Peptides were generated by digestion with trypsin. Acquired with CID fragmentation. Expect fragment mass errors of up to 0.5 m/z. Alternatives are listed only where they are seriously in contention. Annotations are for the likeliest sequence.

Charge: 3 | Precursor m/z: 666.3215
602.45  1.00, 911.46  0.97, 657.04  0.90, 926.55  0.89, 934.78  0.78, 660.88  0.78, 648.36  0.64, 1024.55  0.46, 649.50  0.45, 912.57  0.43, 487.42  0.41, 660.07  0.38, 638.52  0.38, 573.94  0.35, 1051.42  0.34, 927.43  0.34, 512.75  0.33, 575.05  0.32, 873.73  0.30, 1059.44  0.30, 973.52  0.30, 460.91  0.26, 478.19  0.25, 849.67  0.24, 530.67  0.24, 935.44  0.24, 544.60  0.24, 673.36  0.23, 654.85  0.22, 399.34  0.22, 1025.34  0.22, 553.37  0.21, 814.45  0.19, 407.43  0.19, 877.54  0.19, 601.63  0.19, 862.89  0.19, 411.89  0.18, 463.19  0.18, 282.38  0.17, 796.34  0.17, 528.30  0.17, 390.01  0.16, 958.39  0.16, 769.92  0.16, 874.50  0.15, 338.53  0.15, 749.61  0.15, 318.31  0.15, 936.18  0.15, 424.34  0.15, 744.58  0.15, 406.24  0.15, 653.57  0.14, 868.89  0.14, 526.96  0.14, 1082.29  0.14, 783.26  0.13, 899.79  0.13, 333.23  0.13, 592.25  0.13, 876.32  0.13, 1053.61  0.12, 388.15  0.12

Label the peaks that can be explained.
528.30 -> y4, 333.23 -> y5(2+), 796.34 -> y6, 911.46 -> y7, 1024.55 -> y8, 512.75 -> y8(2+), 877.54 -> y16(2+), 934.78 -> y17(2+), 673.36 -> b7, 973.52 -> b10, 487.42 -> b10(2+), 601.63 -> b12(2+), 424.34 -> y3-NH3, 769.92 -> y13(2+) or b15-H2O(2+), 912.57 -> y7+i

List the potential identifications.
KDGGTLTSNVIDMHSMYK (almost certain)

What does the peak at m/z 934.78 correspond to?
Ion y17(2+) is the peak at m/z 934.78: the last 17 residues (DGGTLTSNVIDMHSMYK), charge 2+.